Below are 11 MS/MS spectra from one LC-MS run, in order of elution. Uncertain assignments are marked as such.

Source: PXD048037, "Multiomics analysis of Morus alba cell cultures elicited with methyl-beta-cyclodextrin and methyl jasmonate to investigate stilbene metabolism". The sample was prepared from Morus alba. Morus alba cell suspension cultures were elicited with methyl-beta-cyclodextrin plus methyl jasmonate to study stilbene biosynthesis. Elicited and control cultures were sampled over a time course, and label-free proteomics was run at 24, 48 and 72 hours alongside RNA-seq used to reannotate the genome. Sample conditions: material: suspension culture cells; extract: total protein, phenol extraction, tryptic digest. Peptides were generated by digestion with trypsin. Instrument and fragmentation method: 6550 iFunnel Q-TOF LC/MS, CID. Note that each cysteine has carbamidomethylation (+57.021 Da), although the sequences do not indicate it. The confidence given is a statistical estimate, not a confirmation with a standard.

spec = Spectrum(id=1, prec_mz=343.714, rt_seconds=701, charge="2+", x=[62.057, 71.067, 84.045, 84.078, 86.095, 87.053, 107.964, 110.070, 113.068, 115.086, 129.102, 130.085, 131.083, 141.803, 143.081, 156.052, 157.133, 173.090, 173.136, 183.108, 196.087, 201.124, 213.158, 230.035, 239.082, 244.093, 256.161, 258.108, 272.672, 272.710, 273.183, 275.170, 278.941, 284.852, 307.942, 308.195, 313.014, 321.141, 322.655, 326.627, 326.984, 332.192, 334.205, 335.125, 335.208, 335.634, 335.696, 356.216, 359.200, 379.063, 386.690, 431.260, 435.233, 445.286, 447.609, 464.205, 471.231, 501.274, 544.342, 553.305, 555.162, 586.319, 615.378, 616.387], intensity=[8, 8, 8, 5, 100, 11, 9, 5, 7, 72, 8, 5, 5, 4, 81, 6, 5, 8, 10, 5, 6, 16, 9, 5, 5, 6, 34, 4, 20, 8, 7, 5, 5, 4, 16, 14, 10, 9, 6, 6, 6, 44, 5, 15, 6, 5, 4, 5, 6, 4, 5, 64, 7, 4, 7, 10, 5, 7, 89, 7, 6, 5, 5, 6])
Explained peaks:
y3 +GAK	275.170
y4 +G	332.192
y5 +V	431.260
y6 +I	544.342
y6^2+	272.672
y7 +A	615.378
y7^2+	308.195
b2 +AA	143.081
b3 +I	256.161
y1-18	129.102
y1-17	130.085
y2-17	201.124
a2	115.086
IV internal	213.158
imm L/I	86.095
Possible sequences:
  AAIVGGAK [0.95]
Explained intensity: 63%
Observed mass: 685.413 Da
Termini: one end was not made by the enzyme
Stretches of unproven order: G6-K8

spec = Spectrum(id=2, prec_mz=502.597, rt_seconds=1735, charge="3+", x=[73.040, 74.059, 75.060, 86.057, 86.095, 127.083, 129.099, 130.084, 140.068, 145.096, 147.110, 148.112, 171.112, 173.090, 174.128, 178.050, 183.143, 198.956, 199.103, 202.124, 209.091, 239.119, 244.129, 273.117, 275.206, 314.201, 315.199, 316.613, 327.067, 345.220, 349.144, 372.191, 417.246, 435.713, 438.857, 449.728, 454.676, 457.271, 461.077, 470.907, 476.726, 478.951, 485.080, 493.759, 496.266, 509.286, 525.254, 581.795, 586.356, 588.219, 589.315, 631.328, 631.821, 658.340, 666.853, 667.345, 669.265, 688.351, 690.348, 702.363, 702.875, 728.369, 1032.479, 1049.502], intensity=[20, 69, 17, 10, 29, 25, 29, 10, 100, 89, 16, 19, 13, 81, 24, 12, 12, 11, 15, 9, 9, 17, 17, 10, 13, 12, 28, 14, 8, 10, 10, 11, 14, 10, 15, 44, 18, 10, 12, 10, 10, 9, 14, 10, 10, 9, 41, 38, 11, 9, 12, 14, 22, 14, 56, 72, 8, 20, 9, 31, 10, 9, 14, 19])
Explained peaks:
y1 +K	147.110
y1^2+	74.059
y7^2+	476.726
y8 +P	1049.502
y8^2+	525.254
y9^2+ +I	581.795
y10^2+ +V	631.328
y11^2+ +A	666.853
y12^2+ +A	702.363
b2 +TA	173.090
b3 +A	244.129
y1-17	130.084
y8-17	1032.479
y11-17^2+	658.340
a2	145.096
precursor-18^3+	496.266
AV internal	171.112
imm L/I	86.095
Possible sequences:
  TAAVIPDREQYNK isolated at M+1 [0.99]
Explained intensity: 42%
Observed mass: 1504.769 Da (M+1 peak)
Stretches of unproven order: D7-N12

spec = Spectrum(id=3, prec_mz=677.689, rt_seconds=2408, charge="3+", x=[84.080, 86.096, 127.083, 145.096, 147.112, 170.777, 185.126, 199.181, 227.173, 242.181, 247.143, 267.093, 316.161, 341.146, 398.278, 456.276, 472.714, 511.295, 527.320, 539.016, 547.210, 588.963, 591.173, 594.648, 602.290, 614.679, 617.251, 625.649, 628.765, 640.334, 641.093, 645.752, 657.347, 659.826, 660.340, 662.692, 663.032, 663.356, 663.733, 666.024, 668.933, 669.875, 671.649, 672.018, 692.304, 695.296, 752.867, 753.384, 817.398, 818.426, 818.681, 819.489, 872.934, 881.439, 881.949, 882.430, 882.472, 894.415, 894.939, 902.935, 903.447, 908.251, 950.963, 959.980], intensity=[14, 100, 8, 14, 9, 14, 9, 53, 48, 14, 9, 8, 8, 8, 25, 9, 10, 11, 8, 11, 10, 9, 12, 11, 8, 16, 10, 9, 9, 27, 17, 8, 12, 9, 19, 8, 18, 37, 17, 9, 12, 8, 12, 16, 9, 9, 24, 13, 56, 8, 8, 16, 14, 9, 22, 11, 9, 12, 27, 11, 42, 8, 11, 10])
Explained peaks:
y1 +K	147.112
y12^2+	659.826
y14^2+ +GE	752.867
y15^2+ +E	817.398
y16^2+ +K[Carbamyl]	902.935
y16^3+	602.290
b2 +IL	227.173
b3 +K[Carbamyl]	398.278
b4 +E	527.320
y5-17	456.276
y16-17^2+	894.415
y17-17^2+	950.963
b7-17	753.384
a2	199.181
precursor-17^3+	672.018
PNE internal	341.146
imm K-17	84.080
imm L/I	86.096
Possible sequences:
  ILK[Carbamyl]EGEGYERPNEGAVVK [0.35]
Observed mass: 2030.045 Da

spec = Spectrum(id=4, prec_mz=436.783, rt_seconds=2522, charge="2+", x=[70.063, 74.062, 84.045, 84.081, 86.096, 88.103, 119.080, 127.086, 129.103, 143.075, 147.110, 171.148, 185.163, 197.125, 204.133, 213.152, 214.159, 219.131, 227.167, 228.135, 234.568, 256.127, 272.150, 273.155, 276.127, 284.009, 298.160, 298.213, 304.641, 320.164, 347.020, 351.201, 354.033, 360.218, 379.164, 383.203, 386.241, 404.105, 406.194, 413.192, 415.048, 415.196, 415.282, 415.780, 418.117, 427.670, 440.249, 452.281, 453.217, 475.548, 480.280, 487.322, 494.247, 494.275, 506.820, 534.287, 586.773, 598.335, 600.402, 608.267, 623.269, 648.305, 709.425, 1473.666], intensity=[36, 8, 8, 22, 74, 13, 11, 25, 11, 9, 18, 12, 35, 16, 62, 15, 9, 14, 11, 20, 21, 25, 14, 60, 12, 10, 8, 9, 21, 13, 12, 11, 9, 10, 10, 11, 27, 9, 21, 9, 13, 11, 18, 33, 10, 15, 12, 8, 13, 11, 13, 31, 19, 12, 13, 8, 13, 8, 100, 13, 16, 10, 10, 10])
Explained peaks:
y1 +K	147.110
y2 +G	204.133
y5 +ALV	487.322
y6 +L	600.402
b2 +TK[Carbamyl]	273.155
b3 +L	386.241
y1-18	129.103
b2-17	256.127
b4-17	440.249
b7-17	709.425
LAL internal	298.213
imm K-17	84.081
imm L/I	86.096
Possible sequences:
  TK[Carbamyl]LALVGK [0.85]
Explained intensity: 39%
Observed mass: 871.551 Da
Stretches of unproven order: T1-K2, A4-V6

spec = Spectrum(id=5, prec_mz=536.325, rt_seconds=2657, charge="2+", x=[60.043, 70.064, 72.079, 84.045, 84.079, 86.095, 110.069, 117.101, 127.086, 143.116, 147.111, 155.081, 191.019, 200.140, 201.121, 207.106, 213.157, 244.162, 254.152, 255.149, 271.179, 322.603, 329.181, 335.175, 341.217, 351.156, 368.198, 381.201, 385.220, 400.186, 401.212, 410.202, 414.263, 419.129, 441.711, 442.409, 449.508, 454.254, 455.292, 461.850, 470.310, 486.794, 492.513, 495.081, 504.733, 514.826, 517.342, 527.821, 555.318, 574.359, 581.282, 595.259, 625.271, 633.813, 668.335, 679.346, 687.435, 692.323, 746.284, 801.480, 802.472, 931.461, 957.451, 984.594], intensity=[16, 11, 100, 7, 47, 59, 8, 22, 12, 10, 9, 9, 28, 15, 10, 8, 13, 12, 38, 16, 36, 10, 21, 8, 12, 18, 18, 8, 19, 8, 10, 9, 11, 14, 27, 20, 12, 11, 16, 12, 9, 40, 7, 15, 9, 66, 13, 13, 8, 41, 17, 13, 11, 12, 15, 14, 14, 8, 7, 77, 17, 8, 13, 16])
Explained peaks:
y1 +K	147.111
y5	517.342
y6 +G	574.359
y7 +I	687.435
y8 +N	801.480
y9^2+ +K[Carbamyl]	486.794
b2 +VK[Carbamyl]	271.179
b3 +N	385.220
b5 +IG	555.318
b2-17	254.152
b3-17	368.198
precursor-17^2+	527.821
IGAS internal	329.181
imm V	72.079
imm K-17	84.079
imm L/I	86.095
Possible sequences:
  VK[Carbamyl]NIGASLVK [0.90]
Explained intensity: 46%
Observed mass: 1070.635 Da
Stretches of unproven order: A6-V9

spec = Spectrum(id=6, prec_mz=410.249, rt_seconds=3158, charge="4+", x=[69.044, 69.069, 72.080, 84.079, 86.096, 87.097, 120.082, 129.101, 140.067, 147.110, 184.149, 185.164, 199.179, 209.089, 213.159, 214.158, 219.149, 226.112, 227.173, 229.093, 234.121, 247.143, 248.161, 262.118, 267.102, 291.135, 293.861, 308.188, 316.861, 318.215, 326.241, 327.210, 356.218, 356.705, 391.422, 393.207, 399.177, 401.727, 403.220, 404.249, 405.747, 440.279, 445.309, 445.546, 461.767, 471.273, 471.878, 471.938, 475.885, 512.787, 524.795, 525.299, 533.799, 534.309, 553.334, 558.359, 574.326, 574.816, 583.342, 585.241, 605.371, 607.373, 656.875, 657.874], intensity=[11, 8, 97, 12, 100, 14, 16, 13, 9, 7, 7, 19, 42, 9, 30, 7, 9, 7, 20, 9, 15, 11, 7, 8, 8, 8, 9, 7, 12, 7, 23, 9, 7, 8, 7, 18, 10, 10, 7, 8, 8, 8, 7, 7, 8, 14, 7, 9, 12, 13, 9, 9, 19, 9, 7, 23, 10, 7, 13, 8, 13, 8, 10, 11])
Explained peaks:
y1 +K	147.110
y3 +EK	404.249
y5^2+ +K[Carbamyl]H	356.705
y7^2+ +PI	461.767
y7^3+	308.188
y9^2+ +GS	533.799
y10^2+ +V	583.342
y11^2+ +F	656.875
y12^3+ +V	471.273
b2 +II	227.173
b3 +V	326.241
y1-18	129.101
y9-18^2+	524.795
y9-17^2+	525.299
y10-18^2+	574.326
y10-17^2+	574.816
a2	199.179
precursor-18^4+	405.747
IV-28 internal	185.164
IV internal	213.159
VF-28 internal	219.149
VF internal	247.143
imm V	72.080
imm L/I	86.096
imm F	120.082
Possible sequences:
  IIVFVGSPIK[Carbamyl]HEKK [0.65]
  IIVFVGSPIKHEK[Carbamyl]K [0.20]
Observed mass: 1636.967 Da

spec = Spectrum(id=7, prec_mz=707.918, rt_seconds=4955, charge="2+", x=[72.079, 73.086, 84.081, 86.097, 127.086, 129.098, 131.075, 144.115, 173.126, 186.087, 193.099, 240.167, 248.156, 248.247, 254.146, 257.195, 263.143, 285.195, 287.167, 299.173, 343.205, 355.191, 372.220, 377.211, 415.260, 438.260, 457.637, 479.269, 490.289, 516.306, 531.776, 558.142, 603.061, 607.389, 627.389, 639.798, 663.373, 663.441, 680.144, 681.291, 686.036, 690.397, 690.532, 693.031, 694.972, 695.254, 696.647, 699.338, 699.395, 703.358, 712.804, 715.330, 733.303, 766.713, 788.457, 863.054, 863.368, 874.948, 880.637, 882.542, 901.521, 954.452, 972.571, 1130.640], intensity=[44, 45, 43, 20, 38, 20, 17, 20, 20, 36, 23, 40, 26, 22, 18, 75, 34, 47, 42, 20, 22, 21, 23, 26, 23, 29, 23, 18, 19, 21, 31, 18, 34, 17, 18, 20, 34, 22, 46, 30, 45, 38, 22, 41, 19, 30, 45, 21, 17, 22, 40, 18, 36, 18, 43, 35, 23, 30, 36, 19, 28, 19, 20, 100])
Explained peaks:
y2 +TK	248.156
y4 +LE	490.289
y7 +ANI	788.457
y8 +I	901.521
y9 +A	972.571
y11 +SA	1130.640
b2 +K[Carbamyl]L	285.195
b3 +S	372.220
b6 +AAI	627.389
b3-17	355.191
a1	144.115
a2	257.195
precursor-17^2+	699.395
IAN internal	299.173
imm K-17	84.081
imm L/I	86.097
Possible sequences:
  K[Carbamyl]LSAAIANILETK [0.90]
Explained intensity: 28%
Observed mass: 1413.821 Da
Stretches of unproven order: K1-L2, A7-I9, L10-E11, T12-K13

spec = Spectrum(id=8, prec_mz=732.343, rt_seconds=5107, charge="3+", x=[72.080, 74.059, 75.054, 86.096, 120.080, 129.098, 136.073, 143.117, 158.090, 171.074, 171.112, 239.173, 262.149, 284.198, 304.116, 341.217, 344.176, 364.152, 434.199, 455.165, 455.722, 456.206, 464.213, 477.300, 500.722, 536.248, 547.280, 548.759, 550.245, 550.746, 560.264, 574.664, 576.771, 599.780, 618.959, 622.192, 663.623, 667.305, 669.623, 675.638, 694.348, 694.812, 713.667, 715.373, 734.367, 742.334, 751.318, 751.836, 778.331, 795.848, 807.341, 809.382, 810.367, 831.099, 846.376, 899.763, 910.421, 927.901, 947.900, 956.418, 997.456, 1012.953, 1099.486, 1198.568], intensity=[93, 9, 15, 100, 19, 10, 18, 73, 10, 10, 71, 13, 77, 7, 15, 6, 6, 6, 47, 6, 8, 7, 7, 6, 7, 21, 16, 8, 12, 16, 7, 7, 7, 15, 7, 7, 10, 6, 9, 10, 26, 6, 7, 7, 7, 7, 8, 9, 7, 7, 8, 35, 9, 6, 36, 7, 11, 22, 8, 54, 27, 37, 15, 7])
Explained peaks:
y2 +SR	262.149
y4 +GD	434.199
y5 +I	547.280
y6 +F	694.348
y7 +D	809.382
y8 +T	910.421
y8^2+	455.722
y9 +S	997.456
y10^2+ +V	548.759
y14^2+	795.848
y15^2+ +T	846.376
y16^2+ +Y	927.901
y17^2+ +G	956.418
y18^2+ +L	1012.953
y18^3+	675.638
b2 +GI	171.112
b3 +L	284.198
b4 +G	341.217
b7 +YTE	734.367
b10 +E[Cation:Na]DV	1099.486
b11 +V	1198.568
y1-17	158.090
y17-17^2+	947.900
a2	143.117
STD internal	304.116
TDF internal	364.152
imm V	72.080
imm T	74.059
imm L/I	86.096
imm F	120.080
imm Y	136.073
Possible sequences:
  GILGYTEEDVVSTDFIGDSR + a sodium ion in place of a proton (+21.982 Da) (site open) [0.90]
Observed mass: 2194.007 Da

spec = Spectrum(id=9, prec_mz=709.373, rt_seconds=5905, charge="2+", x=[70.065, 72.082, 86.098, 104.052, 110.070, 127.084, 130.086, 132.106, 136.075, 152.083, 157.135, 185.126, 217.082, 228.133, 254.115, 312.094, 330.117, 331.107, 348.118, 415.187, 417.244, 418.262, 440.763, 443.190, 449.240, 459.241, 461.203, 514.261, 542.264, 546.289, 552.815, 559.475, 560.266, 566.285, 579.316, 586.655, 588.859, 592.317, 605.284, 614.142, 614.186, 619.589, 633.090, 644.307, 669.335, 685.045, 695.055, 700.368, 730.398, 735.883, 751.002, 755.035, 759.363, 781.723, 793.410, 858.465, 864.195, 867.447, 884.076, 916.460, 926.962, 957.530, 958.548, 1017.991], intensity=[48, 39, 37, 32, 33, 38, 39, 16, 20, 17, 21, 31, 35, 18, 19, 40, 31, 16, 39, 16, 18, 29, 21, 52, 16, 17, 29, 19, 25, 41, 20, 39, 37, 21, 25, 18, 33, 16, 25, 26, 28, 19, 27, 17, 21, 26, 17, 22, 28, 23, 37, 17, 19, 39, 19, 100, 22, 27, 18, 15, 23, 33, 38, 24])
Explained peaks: none
Possible sequences: unidentified
Observed mass: 1416.731 Da

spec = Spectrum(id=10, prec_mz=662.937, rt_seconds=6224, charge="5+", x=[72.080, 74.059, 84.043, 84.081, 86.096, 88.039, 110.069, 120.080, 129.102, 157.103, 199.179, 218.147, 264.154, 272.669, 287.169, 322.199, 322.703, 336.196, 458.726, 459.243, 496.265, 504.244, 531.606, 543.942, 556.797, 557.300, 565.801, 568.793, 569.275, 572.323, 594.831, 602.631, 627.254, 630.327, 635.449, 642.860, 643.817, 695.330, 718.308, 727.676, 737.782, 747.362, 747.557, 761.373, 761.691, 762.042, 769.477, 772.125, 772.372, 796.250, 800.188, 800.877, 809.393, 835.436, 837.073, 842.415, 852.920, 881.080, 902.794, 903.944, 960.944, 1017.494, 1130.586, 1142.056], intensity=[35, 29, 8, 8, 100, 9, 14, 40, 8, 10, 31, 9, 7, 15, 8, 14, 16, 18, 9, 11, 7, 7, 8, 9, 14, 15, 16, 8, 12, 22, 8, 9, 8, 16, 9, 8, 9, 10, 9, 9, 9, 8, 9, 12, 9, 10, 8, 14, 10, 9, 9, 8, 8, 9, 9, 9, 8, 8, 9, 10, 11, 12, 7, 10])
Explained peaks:
y1^2+ +K	74.059
y11^2+	594.831
y14^2+ +D[Cation:K]LY	809.393
y15^2+ +S	852.920
y17^2+ +DT	960.944
y18^2+ +L	1017.494
b5	572.323
b6^2+ +V	336.196
b11	1130.586
b11^2+	565.801
y1-18	129.102
y14-17^2+	800.877
b11-18^2+	556.797
b12-18^2+	630.327
a2	199.179
IHHA internal	459.243
imm V	72.080
imm E-18	84.043
imm K-17	84.081
imm L/I	86.096
imm D	88.039
imm H	110.069
imm F	120.080
b11-18^2+ isotope	557.300
Possible sequences:
  LIHHAVDSGVTFLDTSDLYGPFTNEILLGK and a potassium ion in place of a proton (+37.956 Da), position not fixed by the fragments [0.40]
Observed mass: 3309.649 Da

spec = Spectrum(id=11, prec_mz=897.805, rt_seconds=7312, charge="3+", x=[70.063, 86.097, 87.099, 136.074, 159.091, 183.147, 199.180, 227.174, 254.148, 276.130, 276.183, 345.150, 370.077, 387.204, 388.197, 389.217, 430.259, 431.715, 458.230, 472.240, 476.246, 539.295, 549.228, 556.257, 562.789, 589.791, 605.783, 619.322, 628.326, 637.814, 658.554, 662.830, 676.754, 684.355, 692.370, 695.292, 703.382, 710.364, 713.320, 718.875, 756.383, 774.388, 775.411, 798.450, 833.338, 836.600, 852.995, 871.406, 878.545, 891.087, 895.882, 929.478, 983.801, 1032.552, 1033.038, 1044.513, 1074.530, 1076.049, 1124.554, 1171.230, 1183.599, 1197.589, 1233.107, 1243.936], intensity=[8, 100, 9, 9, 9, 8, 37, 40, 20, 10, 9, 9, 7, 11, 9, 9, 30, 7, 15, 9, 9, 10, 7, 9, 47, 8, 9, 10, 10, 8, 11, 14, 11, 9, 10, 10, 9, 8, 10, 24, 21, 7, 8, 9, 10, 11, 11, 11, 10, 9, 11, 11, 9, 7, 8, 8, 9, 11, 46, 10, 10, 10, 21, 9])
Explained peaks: none
Possible sequences: unidentified
Observed mass: 2690.393 Da